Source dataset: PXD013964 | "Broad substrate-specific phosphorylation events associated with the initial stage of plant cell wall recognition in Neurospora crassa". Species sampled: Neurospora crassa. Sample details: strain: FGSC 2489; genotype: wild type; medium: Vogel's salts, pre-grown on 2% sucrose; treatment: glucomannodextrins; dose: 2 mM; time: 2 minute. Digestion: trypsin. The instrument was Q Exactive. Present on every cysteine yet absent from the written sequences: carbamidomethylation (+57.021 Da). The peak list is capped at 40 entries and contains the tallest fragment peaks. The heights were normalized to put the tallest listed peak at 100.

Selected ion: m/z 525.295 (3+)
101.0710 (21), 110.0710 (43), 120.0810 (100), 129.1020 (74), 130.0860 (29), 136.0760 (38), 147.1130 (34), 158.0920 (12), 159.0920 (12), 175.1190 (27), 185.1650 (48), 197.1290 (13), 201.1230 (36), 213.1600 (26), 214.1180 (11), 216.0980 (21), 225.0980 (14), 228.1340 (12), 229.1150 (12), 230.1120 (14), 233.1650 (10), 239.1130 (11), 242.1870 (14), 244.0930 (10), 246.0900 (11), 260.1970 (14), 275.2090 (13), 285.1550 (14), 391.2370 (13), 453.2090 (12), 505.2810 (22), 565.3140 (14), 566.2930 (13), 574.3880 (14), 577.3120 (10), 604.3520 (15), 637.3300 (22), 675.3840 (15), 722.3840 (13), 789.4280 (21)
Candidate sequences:
* LVETTQLNAVNMLK	very strong, 99%
PTMs: none | Calculated monoisotopic mass: 1572.8545 Da | Explained intensity: 43% | Cleavages seen: 8 of 13 | Protein match: Clock-controlled gene-15 (ccg-15, Q1K6S6) | Position in protein: 99-112 | Residues the ladder does not order: L1-V2, E3-L7
Peaks accounted for:
101.0710 21 imm(Q)
110.0710 43 unassigned
120.0810 100 unassigned
129.1020 74 y1-H2O
130.0860 29 y1-NH3
136.0760 38 unassigned
147.1130 34 y1
158.0920 12 unassigned
159.0920 12 unassigned
175.1190 27 unassigned
185.1650 48 a2
197.1290 13 unassigned
201.1230 36 unassigned
213.1600 26 b2
214.1180 11 unassigned
216.0980 21 unassigned
225.0980 14 unassigned
228.1340 12 unassigned
229.1150 12 unassigned
230.1120 14 unassigned
233.1650 10 unassigned
239.1130 11 unassigned
242.1870 14 y2-H2O
244.0930 10 unassigned
246.0900 11 unassigned
260.1970 14 y2
275.2090 13 unassigned
285.1550 14 internal-NAV
391.2370 13 y3
453.2090 12 unassigned
505.2810 22 y4
565.3140 14 unassigned
566.2930 13 unassigned
574.3880 14 unassigned
577.3120 10 unassigned
604.3520 15 y5
637.3300 22 unassigned
675.3840 15 y6
722.3840 13 y13-NH3++
789.4280 21 y7